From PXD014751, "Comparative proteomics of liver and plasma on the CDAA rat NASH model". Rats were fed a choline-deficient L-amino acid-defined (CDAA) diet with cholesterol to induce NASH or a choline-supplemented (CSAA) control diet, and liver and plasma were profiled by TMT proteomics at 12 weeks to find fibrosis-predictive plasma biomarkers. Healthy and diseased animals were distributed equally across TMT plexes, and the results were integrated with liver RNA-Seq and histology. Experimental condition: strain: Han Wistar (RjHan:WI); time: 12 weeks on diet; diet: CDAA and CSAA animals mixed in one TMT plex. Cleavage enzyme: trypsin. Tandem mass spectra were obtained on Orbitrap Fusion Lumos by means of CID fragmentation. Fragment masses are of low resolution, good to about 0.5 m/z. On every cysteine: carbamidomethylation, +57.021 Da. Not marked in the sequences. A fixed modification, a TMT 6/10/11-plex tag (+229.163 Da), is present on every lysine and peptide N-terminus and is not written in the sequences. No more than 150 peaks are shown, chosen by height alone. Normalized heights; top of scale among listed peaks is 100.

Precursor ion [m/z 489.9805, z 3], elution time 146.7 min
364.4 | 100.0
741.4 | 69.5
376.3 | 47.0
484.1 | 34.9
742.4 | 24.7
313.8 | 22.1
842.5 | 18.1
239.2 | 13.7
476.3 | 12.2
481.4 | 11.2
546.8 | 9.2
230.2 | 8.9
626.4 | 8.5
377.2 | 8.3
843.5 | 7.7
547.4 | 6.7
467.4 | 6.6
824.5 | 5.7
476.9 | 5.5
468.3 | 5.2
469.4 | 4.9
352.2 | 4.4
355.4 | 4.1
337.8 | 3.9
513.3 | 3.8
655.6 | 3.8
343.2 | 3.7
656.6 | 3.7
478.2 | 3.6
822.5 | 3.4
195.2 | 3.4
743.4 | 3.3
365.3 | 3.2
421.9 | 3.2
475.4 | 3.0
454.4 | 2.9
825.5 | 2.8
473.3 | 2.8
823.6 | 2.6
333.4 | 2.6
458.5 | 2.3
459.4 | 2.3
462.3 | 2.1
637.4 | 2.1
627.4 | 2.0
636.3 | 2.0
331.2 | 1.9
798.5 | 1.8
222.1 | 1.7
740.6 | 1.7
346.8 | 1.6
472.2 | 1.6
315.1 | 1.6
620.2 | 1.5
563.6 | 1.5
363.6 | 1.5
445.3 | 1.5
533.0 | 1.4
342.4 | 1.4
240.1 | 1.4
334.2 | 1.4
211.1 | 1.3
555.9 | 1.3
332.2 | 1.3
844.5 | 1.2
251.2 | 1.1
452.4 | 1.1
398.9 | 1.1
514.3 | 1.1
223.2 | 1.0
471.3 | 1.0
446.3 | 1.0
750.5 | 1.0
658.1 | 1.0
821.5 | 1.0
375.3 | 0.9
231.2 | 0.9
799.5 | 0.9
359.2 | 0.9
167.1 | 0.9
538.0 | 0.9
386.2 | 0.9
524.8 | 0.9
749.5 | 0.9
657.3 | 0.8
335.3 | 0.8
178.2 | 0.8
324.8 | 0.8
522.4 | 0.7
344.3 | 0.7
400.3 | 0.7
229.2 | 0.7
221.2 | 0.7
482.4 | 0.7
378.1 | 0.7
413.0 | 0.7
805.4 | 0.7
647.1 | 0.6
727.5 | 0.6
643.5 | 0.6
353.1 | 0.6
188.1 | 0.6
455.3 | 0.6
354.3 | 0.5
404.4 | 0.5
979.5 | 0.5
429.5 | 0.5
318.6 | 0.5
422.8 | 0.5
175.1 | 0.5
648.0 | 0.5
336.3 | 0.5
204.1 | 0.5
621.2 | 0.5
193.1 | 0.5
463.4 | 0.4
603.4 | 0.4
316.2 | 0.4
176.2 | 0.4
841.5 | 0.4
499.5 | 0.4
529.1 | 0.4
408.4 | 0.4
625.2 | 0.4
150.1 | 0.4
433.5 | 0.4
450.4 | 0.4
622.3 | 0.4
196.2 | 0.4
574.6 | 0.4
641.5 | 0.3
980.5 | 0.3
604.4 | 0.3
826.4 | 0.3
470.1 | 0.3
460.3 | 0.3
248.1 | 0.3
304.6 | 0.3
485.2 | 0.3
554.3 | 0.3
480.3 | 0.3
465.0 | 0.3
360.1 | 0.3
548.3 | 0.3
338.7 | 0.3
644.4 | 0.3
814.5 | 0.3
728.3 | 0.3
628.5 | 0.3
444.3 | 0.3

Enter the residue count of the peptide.
Residue count: 9.

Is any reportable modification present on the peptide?
The answer is no.

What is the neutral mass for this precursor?
A neutral mass of 1466.920 Da follows from (m/z − 1.00728) × 3.

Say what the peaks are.
y4++ 364.4, b5+ 741.4, y1+ 376.3, parent-H2O+++ 484.1, b5+ M+1 742.4, b4++ or y3++ 313.8, y5+ or b6+ 842.5, b7-H2O++ 481.4, b8++ 546.8, y3+ or b4+ 626.4, y1+ M+1 377.2, b3+ 513.3, b1+ 343.2, b3+ M+1 514.3

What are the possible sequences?
- LGLLDTHLK: confident, 98%

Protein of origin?
Elongation factor 1-gamma (Eef1g, Q68FR6), residues 139 to 147 (shared; other genes: 1).

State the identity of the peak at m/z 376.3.
The peak at m/z 376.3 belongs to y1+, i.e. the last residue (K), charge 1+.

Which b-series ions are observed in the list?
b1, b3, b5 and b8.